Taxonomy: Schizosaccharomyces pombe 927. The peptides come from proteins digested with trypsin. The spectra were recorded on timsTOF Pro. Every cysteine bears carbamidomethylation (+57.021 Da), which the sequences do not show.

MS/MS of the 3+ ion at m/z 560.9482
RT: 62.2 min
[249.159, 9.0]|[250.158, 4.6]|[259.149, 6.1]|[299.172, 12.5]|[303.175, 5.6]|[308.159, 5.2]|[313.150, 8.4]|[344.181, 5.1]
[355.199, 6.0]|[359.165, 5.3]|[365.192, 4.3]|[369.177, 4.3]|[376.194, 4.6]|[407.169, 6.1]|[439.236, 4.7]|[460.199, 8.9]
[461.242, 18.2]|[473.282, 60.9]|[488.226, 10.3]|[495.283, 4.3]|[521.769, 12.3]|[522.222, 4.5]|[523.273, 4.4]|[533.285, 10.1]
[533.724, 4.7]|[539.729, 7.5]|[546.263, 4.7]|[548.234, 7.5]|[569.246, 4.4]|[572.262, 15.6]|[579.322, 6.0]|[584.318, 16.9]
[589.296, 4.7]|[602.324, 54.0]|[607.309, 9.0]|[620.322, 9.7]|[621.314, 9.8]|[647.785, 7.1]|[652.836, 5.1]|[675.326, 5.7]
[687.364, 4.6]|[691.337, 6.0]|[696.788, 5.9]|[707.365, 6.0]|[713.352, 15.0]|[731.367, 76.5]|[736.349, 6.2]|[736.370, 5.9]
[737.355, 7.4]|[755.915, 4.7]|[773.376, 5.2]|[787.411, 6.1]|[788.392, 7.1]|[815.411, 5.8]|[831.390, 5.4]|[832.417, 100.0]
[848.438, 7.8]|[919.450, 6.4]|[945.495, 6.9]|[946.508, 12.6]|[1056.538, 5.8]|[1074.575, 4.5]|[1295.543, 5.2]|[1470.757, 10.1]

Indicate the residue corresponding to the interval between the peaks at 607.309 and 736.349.
A difference of 129.040 is observed; it matches glutamate (E), residue mass 129.043.

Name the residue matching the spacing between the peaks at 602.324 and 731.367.
Observed 129.043, residue mass 129.043, matched to glutamate (E).

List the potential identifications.
YITTQELTEEGIQR
Est. probability: 99%

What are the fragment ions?
a2 (249.16); GIQ internal (299.17); y2 (303.18); ELT internal (344.18); b4-H2O (461.24); y4 (473.28); y5-H2O (584.32); b5-H2O (589.30); y5 (602.32); b5 (607.31); y6-H2O (713.35); y6 (731.37); b6 (736.35); y7 (832.42); y8 (945.50); y9-H2O (1056.54)

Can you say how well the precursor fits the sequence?
The expected m/z is 560.9528, making the error -8.2 ppm.